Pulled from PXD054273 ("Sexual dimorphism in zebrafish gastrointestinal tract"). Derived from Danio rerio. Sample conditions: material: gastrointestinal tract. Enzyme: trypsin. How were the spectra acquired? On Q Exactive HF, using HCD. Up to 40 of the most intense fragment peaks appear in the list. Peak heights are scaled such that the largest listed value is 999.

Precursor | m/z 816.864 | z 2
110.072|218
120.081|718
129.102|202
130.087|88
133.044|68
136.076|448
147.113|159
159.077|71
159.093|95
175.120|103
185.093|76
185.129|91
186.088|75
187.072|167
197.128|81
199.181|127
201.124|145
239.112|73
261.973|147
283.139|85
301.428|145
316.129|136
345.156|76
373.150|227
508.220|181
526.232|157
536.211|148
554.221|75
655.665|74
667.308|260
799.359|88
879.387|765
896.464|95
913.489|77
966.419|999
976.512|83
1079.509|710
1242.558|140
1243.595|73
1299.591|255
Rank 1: EGFGYLSPDDRTEF
Posterior probability: 99%
PTMs: none; Formula: C73H101N17O26; Intensity explained: 69%; Bond coverage: 7 of 13; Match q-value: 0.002; Taxon: Danio rerio; Neutral mass: 1631.713 Da; Residues whose order the peaks leave open: E1-G2, P8-D9, D10-F14
Interpreted peaks:
  966.419 b9+
  879.387 y7+
  120.081 imm(F)
  1079.509 y9+
  136.076 imm(Y)
  667.308 b6+
  1299.591 y11+
  373.150 b4-H2O+
  187.072 b2+
  526.232 a5+
  536.211 b5-H2O+
  201.124 int. LS
  1242.558 y10+
  316.129 b3-H2O+
  185.093 int. SP
  554.221 b5+
  159.077 a2+